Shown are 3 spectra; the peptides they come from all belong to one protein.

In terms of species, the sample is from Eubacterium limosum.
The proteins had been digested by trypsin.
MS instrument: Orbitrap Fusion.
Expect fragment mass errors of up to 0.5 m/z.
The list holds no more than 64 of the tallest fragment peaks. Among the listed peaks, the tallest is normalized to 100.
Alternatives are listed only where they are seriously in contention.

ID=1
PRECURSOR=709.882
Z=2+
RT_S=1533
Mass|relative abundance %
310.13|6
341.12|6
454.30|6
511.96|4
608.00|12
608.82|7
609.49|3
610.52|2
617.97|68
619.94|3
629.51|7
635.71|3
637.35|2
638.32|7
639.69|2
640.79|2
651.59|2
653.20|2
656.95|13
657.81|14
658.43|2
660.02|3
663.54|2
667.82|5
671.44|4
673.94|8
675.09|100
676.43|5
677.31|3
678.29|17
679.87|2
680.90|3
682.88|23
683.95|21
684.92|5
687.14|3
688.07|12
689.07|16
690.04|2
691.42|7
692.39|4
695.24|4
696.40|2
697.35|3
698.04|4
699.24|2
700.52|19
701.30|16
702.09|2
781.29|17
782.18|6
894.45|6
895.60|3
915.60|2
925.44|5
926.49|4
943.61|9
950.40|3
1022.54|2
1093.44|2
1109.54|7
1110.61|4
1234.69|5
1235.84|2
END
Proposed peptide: ALPDKLPSTADYK
Confidence in the match: 0.99
Peak identities:
- 310.13: y_2
- 617.97: y_11 2+
- 638.32: b_6
- 781.29: y_7
- 782.18: y_7 13C
- 894.45: y_8
- 895.60: y_8 13C
- 1022.54: y_9
- 1109.54: b_11
- 1110.61: b_11 13C
- 1234.69: y_11
- 1235.84: y_11 13C

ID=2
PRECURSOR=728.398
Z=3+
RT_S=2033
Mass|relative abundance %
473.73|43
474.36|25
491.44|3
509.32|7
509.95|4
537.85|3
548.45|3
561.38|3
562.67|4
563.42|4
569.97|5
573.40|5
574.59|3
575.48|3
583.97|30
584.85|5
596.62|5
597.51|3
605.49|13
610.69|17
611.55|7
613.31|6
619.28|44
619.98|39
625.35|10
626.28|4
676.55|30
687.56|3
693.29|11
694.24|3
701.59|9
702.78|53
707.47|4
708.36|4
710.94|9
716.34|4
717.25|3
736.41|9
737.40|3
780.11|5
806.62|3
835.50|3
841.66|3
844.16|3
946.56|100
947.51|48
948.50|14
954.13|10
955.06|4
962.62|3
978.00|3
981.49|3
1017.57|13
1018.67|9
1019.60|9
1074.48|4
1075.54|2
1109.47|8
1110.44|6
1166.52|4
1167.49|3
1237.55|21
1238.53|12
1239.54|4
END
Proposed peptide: KIYGYQVENAAPLYAEILK
Confidence in the match: 0.99
Peak identities:
- 473.73: y_8 2+
- 509.32: y_9 2+
- 548.45: b_9 2+
- 573.40: y_5
- 583.97: b_10 2+
- 610.69: b_11-H2O 2+ or b_11-NH3 2+
- 619.28: b_11 2+
- 625.35: b_5
- 626.28: b_5 13C
- 736.41: y_6
- 737.40: y_6 13C
- 780.11: y_14 2+
- 946.56: y_8
- 947.51: y_8 13C
- 981.49: b_8
- 1017.57: y_9
- 1018.67: y_9 13C
- 1166.52: b_10
- 1167.49: b_10 13C
- 1237.55: b_11
- 1238.53: b_11 13C

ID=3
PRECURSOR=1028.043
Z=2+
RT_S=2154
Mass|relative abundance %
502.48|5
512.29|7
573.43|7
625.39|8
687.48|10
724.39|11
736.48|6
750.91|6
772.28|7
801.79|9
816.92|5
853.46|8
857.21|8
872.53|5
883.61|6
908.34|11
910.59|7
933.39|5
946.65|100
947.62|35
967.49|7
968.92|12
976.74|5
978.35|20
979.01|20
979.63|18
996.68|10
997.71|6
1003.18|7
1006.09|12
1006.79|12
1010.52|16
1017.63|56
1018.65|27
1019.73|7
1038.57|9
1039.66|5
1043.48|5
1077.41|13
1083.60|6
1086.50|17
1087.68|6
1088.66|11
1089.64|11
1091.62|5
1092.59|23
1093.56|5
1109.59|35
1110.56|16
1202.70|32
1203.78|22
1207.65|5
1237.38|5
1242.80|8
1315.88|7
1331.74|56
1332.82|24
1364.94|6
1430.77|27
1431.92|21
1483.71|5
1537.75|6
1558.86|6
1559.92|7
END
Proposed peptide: IYGYQVENAAPLYAEILK
Confidence in the match: 0.99
Peak identities:
- 502.48: y_4
- 573.43: y_5
- 625.39: b_5
- 724.39: b_6
- 736.48: y_6
- 853.46: b_7
- 946.65: y_8
- 947.62: y_8 13C
- 967.49: b_8
- 1010.52: a_9
- 1017.63: y_9
- 1018.65: y_9 13C
- 1038.57: b_9
- 1039.66: b_9 13C
- 1088.66: y_10
- 1091.62: b_10-H2O
- 1092.59: b_10-NH3
- 1093.56: b_10-NH3 13C
- 1109.59: b_10
- 1110.56: b_10 13C
- 1202.70: y_11
- 1203.78: y_11 13C
- 1331.74: y_12
- 1332.82: y_12 13C
- 1430.77: y_13
- 1431.92: y_13 13C
- 1558.86: y_14
- 1559.92: y_14 13C

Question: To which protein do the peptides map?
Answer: Protein-tyrosine-phosphatase (B2M23_08665, A0AAC9W364).

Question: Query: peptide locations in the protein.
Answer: ALPDKLPSTADYK (134-146), KIYGYQVENAAPLYAEILK (175-193), IYGYQVENAAPLYAEILK (176-193).

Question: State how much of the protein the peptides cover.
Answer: That is 32 of 322 residues, so 10%.